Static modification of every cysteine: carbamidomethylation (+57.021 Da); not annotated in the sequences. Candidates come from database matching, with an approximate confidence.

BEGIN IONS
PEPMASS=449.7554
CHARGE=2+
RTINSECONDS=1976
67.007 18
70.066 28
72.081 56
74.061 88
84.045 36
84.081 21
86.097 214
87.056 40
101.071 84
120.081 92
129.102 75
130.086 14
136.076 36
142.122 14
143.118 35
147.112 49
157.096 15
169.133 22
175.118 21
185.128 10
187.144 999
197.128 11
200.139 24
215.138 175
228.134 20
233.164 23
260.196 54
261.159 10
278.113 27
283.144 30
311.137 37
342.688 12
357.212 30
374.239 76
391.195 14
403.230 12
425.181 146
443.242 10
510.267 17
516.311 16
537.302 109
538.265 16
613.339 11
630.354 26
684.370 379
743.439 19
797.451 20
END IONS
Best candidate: TLFYNLK
Conf.: 99%
Formula: C44H67N9O11; Calculated monoisotopic mass: 897.4960 Da; Mass error: +0.3 ppm; Explained intensity: 86%; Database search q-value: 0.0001; Protein: Tripeptidyl-peptidase 2 (NEZAVI_LOCUS9684, A0A9P0HEE7); Organism: Nezara viridula; Neutral mass: 897.496 Da; Residues whose order the peaks leave open: none
Assigned peaks: 74.061 a1 | 84.081 immonium K-NH3 | 86.097 immonium L/I | 87.056 immonium N | 120.081 immonium F | 129.102 y1-H2O | 130.086 y1-NH3 | 136.076 immonium Y | 147.112 y1 | 187.144 a2 | 197.128 b2-H2O | 200.139 int(NL-CO) | 215.138 b2 | 228.134 int(NL) | 233.164 int(LF-CO) | 260.196 y2 | 261.159 int(LF) | 278.113 int(YN) | 283.144 int(FY-CO) | 311.137 int(FY) | 342.688 y5 2+ | 357.212 y3-NH3 | 374.239 y3 | 391.195 int(YNL) | 425.181 int(FYN) | 537.302 y4 | 538.265 int(LFYN) | 684.370 y5 | 797.451 y6

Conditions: In terms of species, the sample is from Nezara viridula. Experimental condition: material: salivary glands; sex and stage: mature female; extract: soluble protein extract, trypsin digest. Proteins were cut into peptides with trypsin. Which instrument? Q Exactive Plus.